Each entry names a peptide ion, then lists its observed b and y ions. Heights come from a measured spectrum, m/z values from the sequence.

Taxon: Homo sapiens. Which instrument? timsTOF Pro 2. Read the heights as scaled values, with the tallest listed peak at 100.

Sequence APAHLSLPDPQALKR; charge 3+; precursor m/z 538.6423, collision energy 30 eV
303.214: 21 "y2"
308.200: 29 "y5^2"
345.700: 26 "b7^2"
356.727: 94 "y6^2"
377.193: 44 "b4"
394.227: 41 "b8^2"
416.298: 35 "y3"
451.740: 28 "b9^2"
462.767: 49 "y8^2"
487.335: 59 "y4"
490.277: 22 "b5"
500.267: 19 "b10^2"
519.309: 39 "y9^2"
562.825: 5 "y10^2"
577.309: 28 "b6"
599.814: 29 "b12^2"
615.394: 57 "y5"
619.367: 24 "y11^2"
690.393: 100 "b7"
712.446: 88 "y6"
723.415: 33 "y13^2"
771.941: 7 "y14^2"
827.473: 9 "y7"
902.473: 24 "b9"
924.526: 42 "y8"
999.526: 14 "b10"
1124.642: 11 "y10"

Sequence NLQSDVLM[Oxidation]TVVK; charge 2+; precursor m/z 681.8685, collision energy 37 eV
246.181: 100 "y2"
446.297: 62 "y4"
593.333: 66 "y5"
706.417: 58 "y6"
805.485: 40 "y7"
1018.487: 44 "b9"
1117.556: 31 "b10"

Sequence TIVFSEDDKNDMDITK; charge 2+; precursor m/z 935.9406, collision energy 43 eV
248.160: 61 "y2"
607.312: 100 "y5"
1035.499: 56 "b9"
1079.504: 41 "y9"
1410.605: 66 "y12"

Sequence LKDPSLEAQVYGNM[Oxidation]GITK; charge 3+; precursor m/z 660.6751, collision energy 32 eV
357.213: 26 "b3"
392.216: 44 "b7^2"
418.266: 55 "y4"
427.735: 48 "b8^2"
450.218: 58 "y8^2"
491.764: 57 "b9^2"
563.782: 17 "y10^2"
565.301: 33 "y5"
651.340: 19 "b12^2"
654.382: 39 "b6"
679.344: 48 "y6"
736.366: 54 "y7"
783.425: 55 "b7"
854.462: 36 "b8"
899.429: 90 "y8"
982.520: 100 "b9"
998.498: 59 "y9"
1081.589: 36 "b10"
1126.556: 27 "y10"
1301.674: 18 "b12"

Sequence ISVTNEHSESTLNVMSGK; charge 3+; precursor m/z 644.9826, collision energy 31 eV
422.207: 50 "y4"
521.275: 43 "y5"
645.311: 71 "y12^2"
766.854: 83 "y14^2"
817.378: 100 "y15^2"
849.450: 67 "y8"
866.912: 61 "y16^2"
910.428: 86 "y17^2"
936.482: 47 "y9"
1152.557: 51 "y11"

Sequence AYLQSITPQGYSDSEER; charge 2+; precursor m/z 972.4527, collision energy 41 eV
348.192: 74 "b3"
476.250: 83 "b4"
520.236: 100 "y4"
563.282: 56 "b5"
676.366: 62 "b6"
722.295: 35 "y6"
777.414: 53 "b7"
885.358: 8 "y7"
942.380: 58 "y8"
1070.438: 40 "y9"
1167.491: 64 "y10"
1222.610: 27 "b11"
1268.539: 50 "y11"
1381.623: 37 "y12"
1468.655: 34 "y13"

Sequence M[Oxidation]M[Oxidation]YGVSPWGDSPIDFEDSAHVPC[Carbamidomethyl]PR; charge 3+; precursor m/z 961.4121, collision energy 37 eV
272.172: 35 "y2"
295.078: 50 "b2"
458.141: 22 "b3"
462.229: 47 "y8^2"
515.163: 29 "b4"
529.255: 36 "y4"
614.231: 100 "b5"
628.324: 62 "y5"
657.798: 59 "y11^2"
701.263: 97 "b6"
765.382: 14 "y6"
820.380: 39 "y14^2"
863.896: 38 "y15^2"
949.921: 16 "y17^2"
984.395: 44 "b8"
1038.479: 22 "y9"
1041.417: 18 "b9"
1091.487: 48 "y19^2"
1135.003: 36 "y20^2"
1156.444: 20 "b10"
1167.521: 20 "y10"
1177.491: 36 "b21^2"
1184.537: 38 "y21^2"
1213.047: 15 "y22^2"
1294.579: 44 "y23^2"
1314.590: 32 "y11"
1354.559: 25 "b24^2"
1542.701: 24 "y13"

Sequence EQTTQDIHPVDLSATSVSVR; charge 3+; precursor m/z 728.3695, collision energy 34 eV
258.108: 59 "b2"
359.156: 56 "b3"
360.206: 66 "y7^2"
361.219: 75 "y3"
460.288: 87 "y4"
547.320: 50 "y5"
575.280: 60 "b10^2"
588.262: 35 "b5"
615.838: 70 "y12^2"
632.794: 72 "b11^2"
648.367: 79 "y6"
684.367: 77 "y13^2"
703.289: 88 "b6"
719.405: 40 "y7"
732.852: 65 "b13^2"
740.910: 92 "y14^2"
768.370: 52 "b14^2"
798.423: 81 "y15^2"
806.437: 51 "y8"
818.894: 41 "b15^2"
862.452: 97 "y16^2"
912.976: 71 "y17^2"
919.521: 22 "y9"
963.500: 100 "y18^2"
1034.548: 43 "y10"
1133.616: 49 "y11"
1230.669: 23 "y12"
1367.728: 51 "y13"